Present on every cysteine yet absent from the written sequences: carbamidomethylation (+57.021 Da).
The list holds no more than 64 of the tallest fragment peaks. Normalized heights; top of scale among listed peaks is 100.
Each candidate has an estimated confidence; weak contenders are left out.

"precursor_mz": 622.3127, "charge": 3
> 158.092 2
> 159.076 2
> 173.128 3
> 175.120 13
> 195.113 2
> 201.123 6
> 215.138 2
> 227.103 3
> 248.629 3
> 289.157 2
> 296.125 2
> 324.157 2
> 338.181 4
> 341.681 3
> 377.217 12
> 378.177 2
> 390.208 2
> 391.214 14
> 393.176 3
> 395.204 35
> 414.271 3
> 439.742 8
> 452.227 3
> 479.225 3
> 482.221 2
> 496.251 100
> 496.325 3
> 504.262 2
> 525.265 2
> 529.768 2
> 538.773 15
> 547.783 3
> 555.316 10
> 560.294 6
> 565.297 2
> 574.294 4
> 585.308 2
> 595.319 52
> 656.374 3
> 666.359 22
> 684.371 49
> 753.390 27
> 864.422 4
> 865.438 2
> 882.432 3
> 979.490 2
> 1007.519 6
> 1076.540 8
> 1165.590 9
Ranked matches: none found
Precursor neutral mass: 1863.916 Da

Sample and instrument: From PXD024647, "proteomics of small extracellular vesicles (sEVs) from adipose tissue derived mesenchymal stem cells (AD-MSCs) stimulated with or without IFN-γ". The specimen is from Homo sapiens. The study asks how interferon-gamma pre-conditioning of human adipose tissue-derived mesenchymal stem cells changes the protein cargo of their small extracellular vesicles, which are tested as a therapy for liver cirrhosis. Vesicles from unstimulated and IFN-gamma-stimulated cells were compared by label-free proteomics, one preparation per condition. Sample details: strain: adipose tissue-derived mesenchymal stem cells (passage 4); material: small extracellular vesicles from culture supernatant; treatment: none (control); medium: serum-free advanced DMEM with GlutaMAX; time: 48 h conditioning; extract: ultracentrifugation-enriched small extracellular vesicles, tryptic digest. The peptides come from proteins digested with trypsin. The instrument used was Q Exactive HF.